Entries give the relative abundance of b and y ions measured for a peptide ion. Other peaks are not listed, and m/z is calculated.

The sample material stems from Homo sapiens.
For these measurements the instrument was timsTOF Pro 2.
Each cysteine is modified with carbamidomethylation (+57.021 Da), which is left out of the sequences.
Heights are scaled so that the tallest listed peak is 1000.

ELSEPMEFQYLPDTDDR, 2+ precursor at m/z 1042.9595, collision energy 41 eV
459.209 / 648 = b4
718.300 / 1000 = y6
816.344 / 392 = b7
831.384 / 280 = y7
994.448 / 80 = y8
1091.471 / 152 = b9
1367.619 / 232 = b11
1398.617 / 256 = y11
1626.710 / 160 = y13

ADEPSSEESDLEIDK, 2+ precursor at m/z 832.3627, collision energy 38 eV
504.266 / 314 = y4
732.377 / 471 = y6
819.409 / 329 = y7
845.316 / 300 = b8
1160.459 / 500 = b11
1251.559 / 1000 = y11
1348.611 / 300 = y12

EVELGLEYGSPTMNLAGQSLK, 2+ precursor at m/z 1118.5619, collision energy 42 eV
347.229 / 625 = y3
358.161 / 580 = b3
532.309 / 966 = y5
603.346 / 557 = y6
830.473 / 1000 = y8
933.456 / 398 = b8
990.478 / 284 = b9
1077.510 / 102 = b10
1159.614 / 568 = y11
1303.667 / 489 = y13
1595.773 / 102 = y15

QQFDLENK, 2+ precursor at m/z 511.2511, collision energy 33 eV
261.156 / 1000 = y2
390.198 / 557 = y3
503.282 / 943 = y4
618.309 / 989 = y5
761.346 / 580 = b6
765.378 / 807 = y6
875.389 / 693 = b7
893.436 / 807 = y7

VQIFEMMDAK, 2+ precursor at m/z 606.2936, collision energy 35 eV
333.177 / 1000 = y3
341.218 / 704 = b3
464.217 / 600 = y4
595.258 / 648 = y5
724.300 / 320 = y6
748.370 / 520 = b6
871.369 / 272 = y7
879.410 / 312 = b7
984.453 / 800 = y8

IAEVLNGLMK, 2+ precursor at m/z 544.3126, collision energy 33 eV
391.237 / 904 = y3
413.239 / 1000 = b4
562.302 / 877 = y5
640.366 / 329 = b6
697.388 / 438 = b7
774.454 / 740 = y7
974.534 / 315 = y9

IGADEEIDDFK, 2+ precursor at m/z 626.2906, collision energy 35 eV
294.181 / 610 = y2
357.177 / 853 = b4
409.208 / 853 = y3
486.219 / 1000 = b5
524.235 / 631 = y4
615.262 / 505 = b6
637.319 / 558 = y5
728.346 / 758 = b7
766.362 / 968 = y6
895.404 / 811 = y7
958.400 / 389 = b9
1010.431 / 684 = y8
1081.468 / 495 = y9
1138.490 / 853 = y10

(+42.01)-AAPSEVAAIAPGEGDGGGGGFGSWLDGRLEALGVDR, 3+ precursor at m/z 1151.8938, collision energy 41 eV
446.236 / 461 = y4
498.219 / 661 = b5
597.288 / 809 = b6
668.325 / 557 = b7
739.362 / 530 = b8
852.446 / 687 = b9
923.483 / 513 = b10
924.474 / 296 = y17(2+)
1124.541 / 557 = y23(2+)
1266.099 / 1000 = y26(2+)
1301.618 / 374 = y27(2+)
1358.160 / 504 = y28(2+)
1393.678 / 374 = y29(2+)
1429.197 / 617 = y30(2+)

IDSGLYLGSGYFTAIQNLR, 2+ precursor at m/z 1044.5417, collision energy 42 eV
288.203 / 628 = y2
373.172 / 212 = b4
402.246 / 327 = y3
486.256 / 319 = b5
530.305 / 425 = y4
643.389 / 575 = y5
649.319 / 442 = b6
714.426 / 372 = y6
762.403 / 593 = b7
815.473 / 389 = y7
819.425 / 221 = b8
906.457 / 381 = b9
962.542 / 416 = y8
963.478 / 1000 = b10
1125.605 / 177 = y9
1126.542 / 257 = b11
1182.627 / 469 = y10
1269.659 / 89 = y11
1326.680 / 372 = y12
1374.658 / 80 = b13
1439.764 / 89 = y13
1445.695 / 531 = b14
1602.828 / 265 = y14